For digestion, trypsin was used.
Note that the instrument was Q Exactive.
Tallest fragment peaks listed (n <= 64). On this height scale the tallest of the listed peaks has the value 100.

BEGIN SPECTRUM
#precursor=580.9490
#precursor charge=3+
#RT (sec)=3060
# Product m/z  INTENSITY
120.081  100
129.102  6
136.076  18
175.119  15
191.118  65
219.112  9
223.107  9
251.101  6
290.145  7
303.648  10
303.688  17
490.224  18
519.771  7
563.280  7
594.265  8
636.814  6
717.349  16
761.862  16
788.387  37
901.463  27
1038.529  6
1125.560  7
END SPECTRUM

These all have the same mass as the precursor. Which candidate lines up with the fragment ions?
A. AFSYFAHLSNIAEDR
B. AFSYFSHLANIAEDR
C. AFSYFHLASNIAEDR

Option B: AFSYFSHLANIAEDR. b and y ions matched to peaks: 9 for A, 13 for B and 9 for C.

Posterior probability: 0.99
Interpreted peaks:
- imm F, 120.081
- a2, 191.118
- y7, 788.387
- y8, 901.463
- y4, 490.224
- imm Y, 136.076
- y6, 717.349
- y13++, 761.862
- y1, 175.119
- b2, 219.112
- int. SY-CO, 223.107
- y10, 1125.560
- y2, 290.145
- y9++, 519.771
- y10++, 563.280
- y11++, 636.814
- int. SY, 251.101
- y9, 1038.529